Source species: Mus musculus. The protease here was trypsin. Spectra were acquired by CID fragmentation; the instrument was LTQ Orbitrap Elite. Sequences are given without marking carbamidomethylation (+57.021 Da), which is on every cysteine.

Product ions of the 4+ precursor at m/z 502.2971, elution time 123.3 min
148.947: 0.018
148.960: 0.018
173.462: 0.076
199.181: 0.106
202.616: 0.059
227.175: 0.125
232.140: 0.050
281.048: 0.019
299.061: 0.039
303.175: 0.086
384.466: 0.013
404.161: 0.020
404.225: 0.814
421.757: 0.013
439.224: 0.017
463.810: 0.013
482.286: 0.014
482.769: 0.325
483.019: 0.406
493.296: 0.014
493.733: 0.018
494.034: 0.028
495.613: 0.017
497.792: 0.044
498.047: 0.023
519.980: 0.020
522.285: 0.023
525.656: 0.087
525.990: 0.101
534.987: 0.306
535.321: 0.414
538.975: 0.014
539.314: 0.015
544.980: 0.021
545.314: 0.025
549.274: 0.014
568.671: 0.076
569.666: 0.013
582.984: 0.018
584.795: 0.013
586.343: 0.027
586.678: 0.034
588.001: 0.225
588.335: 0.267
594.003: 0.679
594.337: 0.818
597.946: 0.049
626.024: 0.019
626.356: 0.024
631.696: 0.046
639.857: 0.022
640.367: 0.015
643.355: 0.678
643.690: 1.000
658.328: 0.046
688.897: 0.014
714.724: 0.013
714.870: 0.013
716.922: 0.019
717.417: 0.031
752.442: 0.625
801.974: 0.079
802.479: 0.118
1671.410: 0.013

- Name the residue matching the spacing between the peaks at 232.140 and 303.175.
  The spacing comes out at 71.035. That corresponds to alanine (A), residue mass 71.037.

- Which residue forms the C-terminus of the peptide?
  Arginine (R)

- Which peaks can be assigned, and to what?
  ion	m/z
y2 +GR	232.140
y3 +A	303.175
y4 +T	404.225
y4 2+	202.616
y16 3+	544.980
y17 3+ +F	594.003
y18 3+ +L	631.696
b2 +LL	227.175
b8 2+	463.810
b13 2+	716.922
b14 2+ +A	752.442
b15 2+ +V	801.974
b15 3+	534.987
b16 3+ +T	568.671
a2	199.181
prec-H2O 4+	497.792
prec-H2O 4+ 13C	498.047
b15 3+ 13C	535.321
y16 3+ 13C	545.314
y17 3+ 13C	594.337
b15 2+ 13C	802.479

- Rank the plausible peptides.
  LLFLAVLRPHTGNAVTAGR
P(correct): 0.99
Other contenders: none in contention

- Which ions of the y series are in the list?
  y2, y3, y4, y16, y17 and y18.

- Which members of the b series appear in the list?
  b2, b8, b13, b14, b15 and b16.

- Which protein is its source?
  Glycosyltransferase 1 domain-containing protein 1 (Glt1d1, A4FUP9), residues 3 to 21.

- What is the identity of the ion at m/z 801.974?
  m/z 801.974 = b15 2+; the first 15 residues (LLFLAVLRPHTGNAV), charge 2+.